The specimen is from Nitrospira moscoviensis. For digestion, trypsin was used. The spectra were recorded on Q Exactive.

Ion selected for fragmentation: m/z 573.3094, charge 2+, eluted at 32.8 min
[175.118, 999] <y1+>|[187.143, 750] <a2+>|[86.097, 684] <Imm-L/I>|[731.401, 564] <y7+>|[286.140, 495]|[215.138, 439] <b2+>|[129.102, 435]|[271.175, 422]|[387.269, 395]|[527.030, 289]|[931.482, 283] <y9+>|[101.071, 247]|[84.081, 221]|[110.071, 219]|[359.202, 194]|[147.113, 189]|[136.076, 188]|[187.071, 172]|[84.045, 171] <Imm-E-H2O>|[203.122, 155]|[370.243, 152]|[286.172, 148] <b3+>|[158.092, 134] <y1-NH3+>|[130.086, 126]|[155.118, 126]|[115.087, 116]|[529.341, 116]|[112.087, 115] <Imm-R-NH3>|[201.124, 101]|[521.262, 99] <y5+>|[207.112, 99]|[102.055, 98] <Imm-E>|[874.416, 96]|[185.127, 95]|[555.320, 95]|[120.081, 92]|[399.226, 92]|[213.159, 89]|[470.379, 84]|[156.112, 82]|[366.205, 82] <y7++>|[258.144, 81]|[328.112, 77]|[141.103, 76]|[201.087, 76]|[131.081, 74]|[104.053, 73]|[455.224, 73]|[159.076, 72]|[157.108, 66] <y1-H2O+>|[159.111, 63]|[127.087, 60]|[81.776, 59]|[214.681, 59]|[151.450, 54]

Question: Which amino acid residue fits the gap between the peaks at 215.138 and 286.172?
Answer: A difference of 71.034 is observed; it matches alanine (A), residue mass 71.037.

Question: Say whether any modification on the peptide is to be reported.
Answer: Nope.

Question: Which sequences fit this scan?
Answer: TLAEPLSTGTR [secure]

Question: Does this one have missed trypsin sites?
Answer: Zero missed sites.

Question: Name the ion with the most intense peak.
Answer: At m/z 175.118: y1+, corresponding to the last residue (R), charge 1+.

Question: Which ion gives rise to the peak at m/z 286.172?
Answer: m/z 286.172 is labelled b3+, which refers to the first 3 residues (TLA), charge 1+.